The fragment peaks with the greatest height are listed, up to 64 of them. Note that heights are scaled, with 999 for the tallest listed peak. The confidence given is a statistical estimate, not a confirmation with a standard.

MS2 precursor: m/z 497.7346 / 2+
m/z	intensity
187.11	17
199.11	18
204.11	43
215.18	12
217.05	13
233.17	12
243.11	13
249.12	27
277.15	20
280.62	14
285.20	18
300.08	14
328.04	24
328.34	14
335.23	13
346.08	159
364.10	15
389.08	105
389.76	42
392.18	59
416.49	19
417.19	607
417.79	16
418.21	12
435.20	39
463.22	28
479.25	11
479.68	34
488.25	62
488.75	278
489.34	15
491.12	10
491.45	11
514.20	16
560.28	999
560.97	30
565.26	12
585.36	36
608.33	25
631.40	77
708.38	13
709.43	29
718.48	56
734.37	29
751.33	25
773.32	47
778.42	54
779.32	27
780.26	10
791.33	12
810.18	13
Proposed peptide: ESFAPAGMGK - 99%
Mods: none; Molecular formula: C43H67N11O14S; Explained intensity: 75%; Cleavages seen: 6 of 9; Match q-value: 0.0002; Precursor neutral mass: 993.455 Da; Stretches of unproven order: E1-S2, G7-M8, G9-K10
Peak assignments: 204.11 y2+; 346.08 b3-H2O+; 389.76 y8++; 392.18 y4+; 417.19 b4-H2O+; 435.20 b4+; 463.22 y5+; 488.75 p-H2O++; 560.28 y6+; 585.36 b6-H2O+; 631.40 y7+; 773.32 b8-H2O+; 778.42 y8+; 779.32 y8+ 13C

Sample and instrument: Species sampled: Prymnesium parvum. Recorded for this sample: strain: 12B1; material: lyophilized cell pellet; extract: tryptic peptides (urea/SDS lysate). Protein digestion was performed with trypsin. How were the spectra acquired? On Orbitrap Fusion, using CID. Fragment masses are of low resolution, good to about 0.5 m/z.